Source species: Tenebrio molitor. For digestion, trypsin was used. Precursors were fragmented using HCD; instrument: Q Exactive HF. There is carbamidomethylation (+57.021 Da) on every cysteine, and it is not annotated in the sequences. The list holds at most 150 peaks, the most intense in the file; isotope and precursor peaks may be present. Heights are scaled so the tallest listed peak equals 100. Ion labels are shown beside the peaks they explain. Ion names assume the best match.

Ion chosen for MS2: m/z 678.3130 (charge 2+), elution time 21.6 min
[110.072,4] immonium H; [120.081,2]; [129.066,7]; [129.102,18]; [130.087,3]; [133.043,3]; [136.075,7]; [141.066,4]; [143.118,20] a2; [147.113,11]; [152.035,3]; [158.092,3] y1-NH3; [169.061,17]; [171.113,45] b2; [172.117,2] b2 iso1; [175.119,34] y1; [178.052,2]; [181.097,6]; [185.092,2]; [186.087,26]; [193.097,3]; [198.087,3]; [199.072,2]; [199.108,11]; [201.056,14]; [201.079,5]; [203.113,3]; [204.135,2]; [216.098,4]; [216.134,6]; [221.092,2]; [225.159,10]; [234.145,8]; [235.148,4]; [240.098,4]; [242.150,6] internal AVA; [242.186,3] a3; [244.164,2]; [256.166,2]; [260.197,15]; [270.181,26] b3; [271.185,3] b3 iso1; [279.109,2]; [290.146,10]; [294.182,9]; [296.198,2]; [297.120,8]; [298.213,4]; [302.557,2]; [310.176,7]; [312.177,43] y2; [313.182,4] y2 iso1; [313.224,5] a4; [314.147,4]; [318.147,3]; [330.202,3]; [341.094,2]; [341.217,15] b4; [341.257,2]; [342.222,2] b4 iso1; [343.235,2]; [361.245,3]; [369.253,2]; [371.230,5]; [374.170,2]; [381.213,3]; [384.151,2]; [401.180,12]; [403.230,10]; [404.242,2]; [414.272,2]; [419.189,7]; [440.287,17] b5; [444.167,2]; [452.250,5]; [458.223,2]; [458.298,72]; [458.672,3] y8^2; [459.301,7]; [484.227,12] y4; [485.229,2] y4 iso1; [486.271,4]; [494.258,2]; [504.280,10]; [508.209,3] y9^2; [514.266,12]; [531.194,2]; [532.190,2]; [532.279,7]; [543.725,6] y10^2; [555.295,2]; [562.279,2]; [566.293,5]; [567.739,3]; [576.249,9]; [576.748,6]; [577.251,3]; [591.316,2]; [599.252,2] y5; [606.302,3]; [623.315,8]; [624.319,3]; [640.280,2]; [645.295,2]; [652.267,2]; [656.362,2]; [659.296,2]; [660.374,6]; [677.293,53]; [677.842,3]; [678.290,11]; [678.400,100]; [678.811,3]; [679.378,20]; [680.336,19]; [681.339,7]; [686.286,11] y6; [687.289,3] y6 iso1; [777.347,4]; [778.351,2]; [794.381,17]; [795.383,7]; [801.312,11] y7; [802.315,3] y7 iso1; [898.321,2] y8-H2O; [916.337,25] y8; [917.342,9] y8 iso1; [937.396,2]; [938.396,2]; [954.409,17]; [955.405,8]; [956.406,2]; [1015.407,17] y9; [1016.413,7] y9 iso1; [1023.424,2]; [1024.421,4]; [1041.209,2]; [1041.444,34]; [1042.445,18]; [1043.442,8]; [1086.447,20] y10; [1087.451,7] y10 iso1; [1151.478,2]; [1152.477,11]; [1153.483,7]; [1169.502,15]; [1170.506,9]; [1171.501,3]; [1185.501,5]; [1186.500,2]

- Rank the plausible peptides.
  1) VAVAVDDSDGDHR (confident, 99%)
Another precursor seems to contribute: GQQSCNGGYLDR, charge 2, m/z 677.79; its peaks: 186.087: b2, 290.146: y2, 314.147: b3, 401.180: b4, 403.230: y3, 566.293: y4, 623.315: y5, 680.336: y6, 794.381: y7, 954.409: y8, 1041.444: y9, 1169.502: y10